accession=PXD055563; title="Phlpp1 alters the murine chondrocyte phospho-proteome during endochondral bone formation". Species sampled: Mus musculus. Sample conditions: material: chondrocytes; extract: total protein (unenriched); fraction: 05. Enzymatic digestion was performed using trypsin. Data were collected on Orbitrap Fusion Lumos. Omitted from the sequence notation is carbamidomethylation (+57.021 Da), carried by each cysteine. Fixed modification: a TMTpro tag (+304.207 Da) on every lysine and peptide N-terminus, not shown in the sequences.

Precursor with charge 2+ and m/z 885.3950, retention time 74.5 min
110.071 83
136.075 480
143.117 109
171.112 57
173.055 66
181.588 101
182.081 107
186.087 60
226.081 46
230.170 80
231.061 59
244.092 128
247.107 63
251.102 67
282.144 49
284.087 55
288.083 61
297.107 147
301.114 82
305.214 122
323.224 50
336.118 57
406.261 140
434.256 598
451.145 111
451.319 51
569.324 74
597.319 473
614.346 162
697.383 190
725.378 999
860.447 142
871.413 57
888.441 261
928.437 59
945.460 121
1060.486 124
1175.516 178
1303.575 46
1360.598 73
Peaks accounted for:
mz,ion
182.081,y1 +Y
297.107,y2 +D
434.256,b1 +E
597.319,b2 +Y
725.378,b3 +Q
888.441,b4 +Y
945.460,b5 +G
1060.486,b6 +D
1175.516,b7 +D
1303.575,b8 +Q
1360.598,b9 +G
871.413,b4-NH3
928.437,b5-NH3
406.261,a1
569.324,a2
697.383,a3
860.447,a4
143.117,internal GI-CO
171.112,internal GI
173.055,internal GD
186.087,internal QG
231.061,internal DD
244.092,internal DQ
288.083,internal GDD
301.114,internal DQG
336.118,internal YGD
451.145,internal YGDD
136.075,Y immonium
305.214,cleaved tag
Suggested sequence: EYQYGDDQGIDY (prob. 99%)
PTMs: only the fixed ones
Error: +0.1 ppm
Explained intensity: 87%
Bonds covered: 11 of 11
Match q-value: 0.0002
Observed mass: 1768.775 Da